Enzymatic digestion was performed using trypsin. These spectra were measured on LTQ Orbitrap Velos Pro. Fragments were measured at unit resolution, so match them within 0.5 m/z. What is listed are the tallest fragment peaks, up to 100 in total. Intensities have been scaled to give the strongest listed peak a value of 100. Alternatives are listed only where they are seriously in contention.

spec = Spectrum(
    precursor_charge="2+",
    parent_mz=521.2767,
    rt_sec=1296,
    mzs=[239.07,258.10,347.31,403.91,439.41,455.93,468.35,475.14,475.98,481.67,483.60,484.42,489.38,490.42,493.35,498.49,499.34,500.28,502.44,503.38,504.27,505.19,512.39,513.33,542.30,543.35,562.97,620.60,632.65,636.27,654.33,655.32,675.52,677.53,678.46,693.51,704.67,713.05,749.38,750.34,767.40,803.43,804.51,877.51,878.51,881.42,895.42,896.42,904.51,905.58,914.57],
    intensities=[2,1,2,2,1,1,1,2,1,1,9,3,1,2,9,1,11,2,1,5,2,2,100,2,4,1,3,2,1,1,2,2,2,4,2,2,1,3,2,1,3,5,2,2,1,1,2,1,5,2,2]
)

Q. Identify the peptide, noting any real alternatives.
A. {"HTQTWIQK": "very high"}

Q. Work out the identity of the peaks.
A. y6 = 803.43 | y7 = 904.51 | b2 = 239.07 | b6 = 767.40 | b7 = 895.42 | b6-H2O = 749.38 | b7-H2O = 877.51 | parent-H2O++ = 512.39 | y6 isotope = 804.51 | b7-H2O isotope = 878.51 | b7 isotope = 896.42 | y7 isotope = 905.58

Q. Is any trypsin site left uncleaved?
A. The peptide contains none.

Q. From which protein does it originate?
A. Tuberculostearic acid methyltransferase UfaA1 (ufaA1, O53732), residues 324 to 331.

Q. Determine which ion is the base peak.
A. You are looking at parent-H2O++ at m/z 512.39, which corresponds to the whole peptide after loss of water.

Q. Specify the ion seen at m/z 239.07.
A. mz=239.07; ion=b2; description=the first 2 residues (HT), charge 1+